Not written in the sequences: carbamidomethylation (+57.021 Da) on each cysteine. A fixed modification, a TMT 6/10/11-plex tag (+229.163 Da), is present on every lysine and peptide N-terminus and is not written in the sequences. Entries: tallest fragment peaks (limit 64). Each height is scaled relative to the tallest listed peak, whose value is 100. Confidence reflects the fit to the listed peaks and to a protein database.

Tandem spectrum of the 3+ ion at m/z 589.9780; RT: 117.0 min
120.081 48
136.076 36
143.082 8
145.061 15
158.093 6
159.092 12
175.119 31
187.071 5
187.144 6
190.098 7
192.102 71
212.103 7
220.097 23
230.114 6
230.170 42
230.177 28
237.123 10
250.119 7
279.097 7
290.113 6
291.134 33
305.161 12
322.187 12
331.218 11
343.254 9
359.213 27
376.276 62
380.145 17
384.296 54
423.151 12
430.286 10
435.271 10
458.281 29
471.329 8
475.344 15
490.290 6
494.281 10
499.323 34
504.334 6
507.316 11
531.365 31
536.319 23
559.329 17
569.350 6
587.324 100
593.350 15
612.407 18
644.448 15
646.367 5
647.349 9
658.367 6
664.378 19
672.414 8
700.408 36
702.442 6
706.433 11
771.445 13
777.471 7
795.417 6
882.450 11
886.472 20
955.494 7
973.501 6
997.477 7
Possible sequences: {"EVELADSMQTLFR": "99%"}
Formula: C74[13C]4H127N18[15N]O25S | Mass error: +2.6 ppm | Bond coverage: 12 of 12 | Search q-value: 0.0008 | Species: Homo sapiens | Stretches of unproven order: none
Peak identities: 175.119 y1 | 322.187 y2 | 435.271 y3 | 536.319 y4 | 664.378 y5 | 795.417 y6 | 882.450 y7 | 997.477 y8 | 359.213 b1 | 458.281 b2 | 587.324 b3 | 700.408 b4 | 771.445 b5 | 886.472 b6 | 973.501 b7 | 158.093 y1-NH3 | 305.161 y2-NH3 | 646.367 y5-H2O | 647.349 y5-NH3 | 955.494 b7-H2O | 331.218 a1 | 430.286 a2 | 559.329 a3 | 672.414 a4 | 187.071 AD internal | 212.103 QT-H2O internal | 230.114 QT internal | 120.081 imm. F | 230.170 intact tag

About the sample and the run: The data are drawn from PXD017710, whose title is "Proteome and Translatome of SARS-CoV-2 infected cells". The sample material stems from Homo sapiens. Human cells were infected with SARS-CoV-2 and their proteome and translatome were profiled at 2, 6, 10 and 24 hours after infection. Samples were multiplexed with TMT labelling, with a bridge channel of control sample, and the pooled multiplex was fractionated by high-pH reversed-phase chromatography. The sample: run type: fraction series; material: cells; fraction: 4. The proteins had been digested by trypsin. Instrument = Q Exactive HF; fragmentation = HCD.